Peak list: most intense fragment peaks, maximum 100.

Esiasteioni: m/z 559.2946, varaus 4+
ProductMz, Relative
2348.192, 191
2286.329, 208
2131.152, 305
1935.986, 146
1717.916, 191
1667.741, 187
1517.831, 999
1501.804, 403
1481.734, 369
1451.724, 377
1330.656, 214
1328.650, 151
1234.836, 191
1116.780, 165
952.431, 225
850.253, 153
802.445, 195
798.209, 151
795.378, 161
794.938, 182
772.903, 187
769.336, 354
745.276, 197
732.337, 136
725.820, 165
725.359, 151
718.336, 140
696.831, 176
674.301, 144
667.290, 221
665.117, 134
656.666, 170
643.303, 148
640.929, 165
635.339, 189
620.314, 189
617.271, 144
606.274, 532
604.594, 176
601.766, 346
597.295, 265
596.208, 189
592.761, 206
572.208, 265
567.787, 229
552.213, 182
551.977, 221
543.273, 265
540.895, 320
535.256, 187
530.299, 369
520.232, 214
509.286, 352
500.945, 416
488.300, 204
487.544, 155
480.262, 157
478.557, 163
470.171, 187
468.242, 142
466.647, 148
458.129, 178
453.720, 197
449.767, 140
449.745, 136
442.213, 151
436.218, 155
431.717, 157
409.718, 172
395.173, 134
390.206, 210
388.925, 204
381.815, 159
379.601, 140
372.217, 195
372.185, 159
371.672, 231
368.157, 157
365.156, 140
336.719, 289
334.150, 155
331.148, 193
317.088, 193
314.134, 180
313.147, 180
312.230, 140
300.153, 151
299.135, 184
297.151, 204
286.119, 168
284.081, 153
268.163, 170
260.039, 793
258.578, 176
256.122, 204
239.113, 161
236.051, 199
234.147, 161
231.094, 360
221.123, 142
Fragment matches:
y6(2+)	336.719
y8(2+)	449.767
y4	488.300
y15(3+)	530.299
y15(2+)	794.938
y14	1517.831
y16	1717.916
Sequence: NSITTEAPAINHSPELANARK
Estimated probability: 25%
Alternatives: another sequence or form [75%]
Precursor neutral mass: 2233.149 Da

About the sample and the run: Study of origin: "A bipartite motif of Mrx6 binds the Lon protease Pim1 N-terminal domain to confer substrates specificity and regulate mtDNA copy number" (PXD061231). The sample comes from Saccharomyces cerevisiae. Recorded for this sample: material: mitochondria. Enzyme: trypsin. Spectra were acquired on impact II. The software merged each recognised isotope cluster into one peak at charge 1.